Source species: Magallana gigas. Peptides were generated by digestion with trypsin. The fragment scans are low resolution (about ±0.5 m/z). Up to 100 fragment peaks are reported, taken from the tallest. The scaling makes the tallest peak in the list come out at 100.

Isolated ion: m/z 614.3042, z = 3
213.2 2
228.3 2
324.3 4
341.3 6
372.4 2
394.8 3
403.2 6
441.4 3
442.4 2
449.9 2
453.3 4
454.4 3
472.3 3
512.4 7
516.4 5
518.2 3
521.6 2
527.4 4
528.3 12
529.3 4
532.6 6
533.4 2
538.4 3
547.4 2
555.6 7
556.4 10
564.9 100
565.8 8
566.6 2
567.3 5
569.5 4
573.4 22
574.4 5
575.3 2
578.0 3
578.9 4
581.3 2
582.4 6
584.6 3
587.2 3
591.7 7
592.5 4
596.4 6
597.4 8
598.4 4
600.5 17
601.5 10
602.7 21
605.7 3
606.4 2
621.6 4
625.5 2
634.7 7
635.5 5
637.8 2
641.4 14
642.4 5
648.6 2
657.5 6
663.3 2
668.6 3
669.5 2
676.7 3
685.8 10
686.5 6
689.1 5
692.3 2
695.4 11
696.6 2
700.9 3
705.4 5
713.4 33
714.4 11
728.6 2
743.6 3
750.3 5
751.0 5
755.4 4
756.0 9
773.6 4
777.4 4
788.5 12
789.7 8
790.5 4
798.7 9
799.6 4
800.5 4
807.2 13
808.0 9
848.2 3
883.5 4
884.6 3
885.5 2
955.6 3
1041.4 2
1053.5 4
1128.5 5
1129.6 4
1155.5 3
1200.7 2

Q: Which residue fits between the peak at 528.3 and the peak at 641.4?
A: The difference is 113.1, which corresponds to leucine or isoleucine (L/I), residue mass 113.1.

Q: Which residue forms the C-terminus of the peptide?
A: It is lysine (K).

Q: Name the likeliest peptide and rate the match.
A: EVLEEIPDQFLSYMK, 99%

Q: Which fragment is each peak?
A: y9++ = 564.9; b6 = 713.4; b5 = 600.5; y5 = 641.4; y13++ = 807.2; y6 = 788.5; y4 = 528.3; b6-H2O = 695.4; b6 M+1 = 714.4; y11++ = 685.8; b5-H2O = 582.4; y5 M+1 = 642.4; y9 = 1128.5; b9 = 1053.5; y4 M+1 = 529.3; b6-H2O M+1 = 696.6; b10 = 1200.7

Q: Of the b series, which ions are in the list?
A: b5, b6, b9 and b10.